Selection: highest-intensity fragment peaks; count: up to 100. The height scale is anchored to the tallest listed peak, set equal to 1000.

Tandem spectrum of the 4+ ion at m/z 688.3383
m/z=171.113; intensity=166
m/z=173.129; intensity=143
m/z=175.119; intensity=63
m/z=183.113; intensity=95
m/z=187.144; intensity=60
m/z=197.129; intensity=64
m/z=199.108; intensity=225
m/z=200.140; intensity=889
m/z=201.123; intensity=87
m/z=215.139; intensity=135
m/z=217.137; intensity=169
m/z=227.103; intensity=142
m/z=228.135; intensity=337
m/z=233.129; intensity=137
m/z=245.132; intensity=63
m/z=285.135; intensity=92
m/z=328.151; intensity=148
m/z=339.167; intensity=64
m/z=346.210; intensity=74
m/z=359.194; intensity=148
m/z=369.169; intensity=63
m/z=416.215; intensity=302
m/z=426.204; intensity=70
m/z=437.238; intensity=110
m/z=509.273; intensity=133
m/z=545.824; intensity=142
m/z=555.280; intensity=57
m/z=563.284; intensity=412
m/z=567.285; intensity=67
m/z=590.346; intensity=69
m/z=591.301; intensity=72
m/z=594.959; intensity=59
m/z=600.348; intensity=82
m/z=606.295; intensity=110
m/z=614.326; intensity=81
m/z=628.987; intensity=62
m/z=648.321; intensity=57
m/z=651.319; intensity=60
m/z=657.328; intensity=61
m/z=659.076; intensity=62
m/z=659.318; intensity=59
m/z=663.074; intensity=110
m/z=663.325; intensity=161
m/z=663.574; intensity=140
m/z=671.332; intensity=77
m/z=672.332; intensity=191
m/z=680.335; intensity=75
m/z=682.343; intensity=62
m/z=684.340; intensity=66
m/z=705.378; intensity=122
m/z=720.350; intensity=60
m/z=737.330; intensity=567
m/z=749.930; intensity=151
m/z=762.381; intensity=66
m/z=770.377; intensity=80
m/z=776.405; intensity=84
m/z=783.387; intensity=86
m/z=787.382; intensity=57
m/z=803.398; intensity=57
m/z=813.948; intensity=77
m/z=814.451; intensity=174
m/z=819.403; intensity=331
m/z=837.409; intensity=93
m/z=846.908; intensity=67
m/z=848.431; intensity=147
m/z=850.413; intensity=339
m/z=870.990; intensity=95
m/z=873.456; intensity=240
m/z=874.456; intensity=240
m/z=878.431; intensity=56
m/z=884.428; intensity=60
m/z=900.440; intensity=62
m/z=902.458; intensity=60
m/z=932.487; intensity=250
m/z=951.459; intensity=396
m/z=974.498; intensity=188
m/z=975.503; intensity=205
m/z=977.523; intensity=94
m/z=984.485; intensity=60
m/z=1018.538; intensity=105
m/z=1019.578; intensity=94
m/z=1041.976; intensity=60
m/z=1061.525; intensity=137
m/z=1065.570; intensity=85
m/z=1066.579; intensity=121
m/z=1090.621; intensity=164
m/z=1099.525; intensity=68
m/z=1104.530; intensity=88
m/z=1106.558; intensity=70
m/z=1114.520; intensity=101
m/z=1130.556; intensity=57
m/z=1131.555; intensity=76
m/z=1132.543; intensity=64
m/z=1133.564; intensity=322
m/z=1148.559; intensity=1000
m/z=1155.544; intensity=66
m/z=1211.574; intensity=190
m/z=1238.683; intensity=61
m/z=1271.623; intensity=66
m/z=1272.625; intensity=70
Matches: none found

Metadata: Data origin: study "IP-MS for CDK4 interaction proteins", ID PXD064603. Sample organism: Homo sapiens. Digested with trypsin. Instrument: Orbitrap Fusion Lumos, HCD.